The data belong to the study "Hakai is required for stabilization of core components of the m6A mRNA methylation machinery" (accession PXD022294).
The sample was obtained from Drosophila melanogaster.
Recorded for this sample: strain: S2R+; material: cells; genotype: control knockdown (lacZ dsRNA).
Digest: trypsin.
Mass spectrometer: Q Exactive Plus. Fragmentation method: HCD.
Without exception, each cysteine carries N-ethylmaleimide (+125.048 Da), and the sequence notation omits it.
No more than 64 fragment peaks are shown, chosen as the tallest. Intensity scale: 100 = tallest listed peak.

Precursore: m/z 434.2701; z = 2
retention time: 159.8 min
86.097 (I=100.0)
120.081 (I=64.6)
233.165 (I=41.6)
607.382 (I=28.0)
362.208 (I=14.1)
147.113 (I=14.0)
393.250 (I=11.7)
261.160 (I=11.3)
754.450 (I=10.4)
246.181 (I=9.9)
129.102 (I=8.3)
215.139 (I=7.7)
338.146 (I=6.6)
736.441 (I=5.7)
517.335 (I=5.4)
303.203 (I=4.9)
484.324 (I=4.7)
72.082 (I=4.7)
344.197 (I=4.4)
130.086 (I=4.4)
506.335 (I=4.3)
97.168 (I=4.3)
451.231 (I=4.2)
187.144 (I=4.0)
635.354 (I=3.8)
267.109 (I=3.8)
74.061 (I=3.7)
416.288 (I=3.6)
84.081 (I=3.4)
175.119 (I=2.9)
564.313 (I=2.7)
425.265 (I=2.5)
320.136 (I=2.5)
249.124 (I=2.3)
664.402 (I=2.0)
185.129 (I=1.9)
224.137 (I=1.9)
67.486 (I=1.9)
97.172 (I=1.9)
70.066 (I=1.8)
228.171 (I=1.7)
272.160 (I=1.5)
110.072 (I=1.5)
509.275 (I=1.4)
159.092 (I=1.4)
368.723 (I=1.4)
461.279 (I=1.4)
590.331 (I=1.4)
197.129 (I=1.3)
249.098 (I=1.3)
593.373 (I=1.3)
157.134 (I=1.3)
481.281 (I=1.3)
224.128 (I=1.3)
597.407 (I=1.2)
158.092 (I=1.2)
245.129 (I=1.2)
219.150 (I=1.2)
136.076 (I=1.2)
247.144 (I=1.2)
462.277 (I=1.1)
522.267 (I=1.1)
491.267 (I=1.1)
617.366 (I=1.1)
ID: LFTIFVK 0.99
Formula: C45H70N8O9; Calculated monoisotopic mass: 866.5266 Da; Order not shown by the fragments: none
Peak labels: 72.082 Imm-V; 74.061 Imm-T; 84.081 Imm-K-NH3; 86.097 Imm-L/I; 120.081 Imm-F; 129.102 y1-H2O; 130.086 y1-NH3; 147.113 y1; 187.144 internal TI-CO; 197.129 internal TI-H2O; 215.139 internal TI; 219.150 internal FV-CO; 228.171 y2-H2O; 233.165 a2; 246.181 y2; 247.144 internal FV; 249.124 internal FT; 261.160 b2; 344.197 b3-H2O; 362.208 b3; 368.723 y6-H2O++; 393.250 y3; 425.265 parent-H2O++; 461.279 internal TIFV; 506.335 y4; 509.275 internal FTIF; 607.382 y5; 736.441 y6-H2O; 754.450 y6